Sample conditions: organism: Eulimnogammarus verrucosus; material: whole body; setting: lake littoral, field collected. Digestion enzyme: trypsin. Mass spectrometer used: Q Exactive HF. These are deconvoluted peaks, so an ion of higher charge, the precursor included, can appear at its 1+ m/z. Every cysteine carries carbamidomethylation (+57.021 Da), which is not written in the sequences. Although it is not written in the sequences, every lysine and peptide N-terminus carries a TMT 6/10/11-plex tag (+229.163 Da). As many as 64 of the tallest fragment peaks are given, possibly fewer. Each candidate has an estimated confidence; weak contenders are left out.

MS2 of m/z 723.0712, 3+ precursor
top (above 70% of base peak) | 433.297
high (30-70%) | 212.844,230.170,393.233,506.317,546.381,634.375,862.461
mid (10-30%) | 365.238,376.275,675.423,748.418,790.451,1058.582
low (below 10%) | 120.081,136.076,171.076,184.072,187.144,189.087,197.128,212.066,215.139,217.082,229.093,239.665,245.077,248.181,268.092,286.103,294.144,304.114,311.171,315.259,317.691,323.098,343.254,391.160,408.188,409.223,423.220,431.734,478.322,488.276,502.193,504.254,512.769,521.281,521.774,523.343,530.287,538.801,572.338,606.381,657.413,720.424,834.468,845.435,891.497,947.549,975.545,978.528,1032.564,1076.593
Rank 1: YIQNNLTISTDELGK
Conf.: 0.99
Modified residues: only the fixed ones
Theoretical neutral mass: 2166.1938 Da
Error: -0.9 ppm
Explained intensity: 79%
Observed mass: 2166.192 Da
Ion assignments: 433.297 [y2]; 506.317 [b2]; 230.170 [cleaved tag]; 634.375 [b3]; 862.461 [b5]; 393.233 [b1]; 546.381 [y3]; 748.418 [b4]; 376.275 [y1]; 1058.582 [b7-H2O]; 675.423 [y4]; 790.451 [y5]; 365.238 [a1]; 171.076 [int ST-H2O]; 978.528 [y7]; 1076.593 [b7]; 834.468 [a5]; 245.077 [int DE]; 217.082 [int TD]; 975.545 [b6]; 478.322 [a2]; 229.093 [int NN]; 891.497 [y6]; 187.144 [int LT-CO]; 947.549 [a6]; 657.413 [y4-H2O]; 720.424 [a4]; 197.128 [int LT-H2O]; 845.435 [b5-NH3]; 606.381 [a3]; 286.103 [int STD-H2O]; 189.087 [int ST]; 304.114 [int STD]; 215.139 [int LT]; 136.076 [Y immonium]